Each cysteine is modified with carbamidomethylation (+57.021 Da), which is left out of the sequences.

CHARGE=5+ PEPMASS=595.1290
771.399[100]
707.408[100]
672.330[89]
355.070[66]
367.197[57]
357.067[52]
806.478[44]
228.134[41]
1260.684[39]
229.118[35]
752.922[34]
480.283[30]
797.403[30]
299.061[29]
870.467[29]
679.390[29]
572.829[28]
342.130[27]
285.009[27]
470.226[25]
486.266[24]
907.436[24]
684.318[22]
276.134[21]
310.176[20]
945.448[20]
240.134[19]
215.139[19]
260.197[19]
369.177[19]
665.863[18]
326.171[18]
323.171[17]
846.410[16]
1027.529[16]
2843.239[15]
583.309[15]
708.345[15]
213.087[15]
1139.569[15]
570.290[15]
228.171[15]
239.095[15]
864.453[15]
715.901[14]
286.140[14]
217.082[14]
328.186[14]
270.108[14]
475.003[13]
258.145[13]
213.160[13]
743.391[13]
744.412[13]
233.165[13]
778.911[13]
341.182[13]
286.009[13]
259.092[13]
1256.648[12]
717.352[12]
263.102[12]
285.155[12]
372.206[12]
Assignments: y2 310.176 | y3 367.197 | y4 480.283 | y6 707.408 | y7 806.478 | y11 1260.684 | b2 215.139 | b4 486.266 | b6 672.330 | b7 771.399 | b8 870.467 | b12 1256.648 | b11-H2O 1139.569 | b11-H2O++ 570.290 | int GTV-H2O 240.134 | int GTV 258.145 | int NIG 285.155 | int GEV 286.140 | int EVV 328.186 | int KPD 341.182 | int PDE 342.130 | int KPDE 470.226
Best match: TIRN(deam)GEVVEGTVIDVKPDEIVLNIGYK
Estimated probability: 85%
PTMs: deamidation on N4
Chemical formula: C132H219N33O44
Calculated mass: 2970.5914 Da
Precursor error: +5.8 ppm
Explained intensity: 46%
Cleavages seen: 12 of 26
From protein: 30S ribosomal protein S1 (rps1, C7GDH9)
Measured neutral mass: 2970.609 Da
Residues whose order the peaks leave open: T1-I2, R3-N4, G5-E6, E9-V12, I13-K16, P17-I20, L22-N23, Y26-K27

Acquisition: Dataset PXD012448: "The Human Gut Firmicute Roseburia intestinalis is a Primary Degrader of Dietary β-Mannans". Biological source: Roseburia intestinalis L1-82. The study asks how the gut Firmicute Roseburia intestinalis degrades dietary β-mannans. Cultures grown on YCFA with glucose or acetylated galactoglucomannan (AcGGM) as sole carbon source were compared by label-free proteomics of gel-fractionated proteins. Digestion was done with trypsin. Fragment spectra were generated by HCD and measured on Q Exactive.